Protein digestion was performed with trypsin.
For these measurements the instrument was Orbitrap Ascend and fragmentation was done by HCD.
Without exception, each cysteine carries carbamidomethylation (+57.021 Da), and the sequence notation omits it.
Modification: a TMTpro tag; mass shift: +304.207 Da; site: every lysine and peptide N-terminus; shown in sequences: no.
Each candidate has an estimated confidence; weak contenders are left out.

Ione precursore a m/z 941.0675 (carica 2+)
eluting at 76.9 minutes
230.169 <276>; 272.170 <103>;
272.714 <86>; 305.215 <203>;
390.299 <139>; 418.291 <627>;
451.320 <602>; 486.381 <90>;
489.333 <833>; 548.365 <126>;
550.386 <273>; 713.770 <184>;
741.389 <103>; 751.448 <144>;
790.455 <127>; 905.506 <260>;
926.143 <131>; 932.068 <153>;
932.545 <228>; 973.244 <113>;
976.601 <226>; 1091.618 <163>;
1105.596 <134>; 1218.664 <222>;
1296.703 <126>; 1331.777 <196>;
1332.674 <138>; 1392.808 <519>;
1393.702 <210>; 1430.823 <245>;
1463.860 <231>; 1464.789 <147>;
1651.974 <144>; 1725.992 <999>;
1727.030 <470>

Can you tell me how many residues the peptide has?
12 residues.

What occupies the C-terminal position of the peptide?
Lysine, i.e. K.

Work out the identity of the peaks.
305.215 is intact tag, 390.299 is a1, 418.291 is b1, 451.320 is y1, 489.333 is b2, 550.386 is y2, 905.506 is b6, 932.068 is prec-H2O 2+, 932.545 is prec-NH3 2+, 1105.596 is b8, 1218.664 is b9, 1331.777 is b10, 1392.808 is y10, 1430.823 is b11, 1463.860 is y11

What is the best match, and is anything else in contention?
LAPGFDAELIVK 99%

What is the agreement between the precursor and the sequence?
-3.4 ppm, based on a calculated m/z of 941.0707.

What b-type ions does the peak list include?
b1, b2, b6, b8, b9, b10 and b11.

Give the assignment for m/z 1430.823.
m/z 1430.823 is labelled b11, which refers to the first 11 residues (LAPGFDAELIV), charge 1+.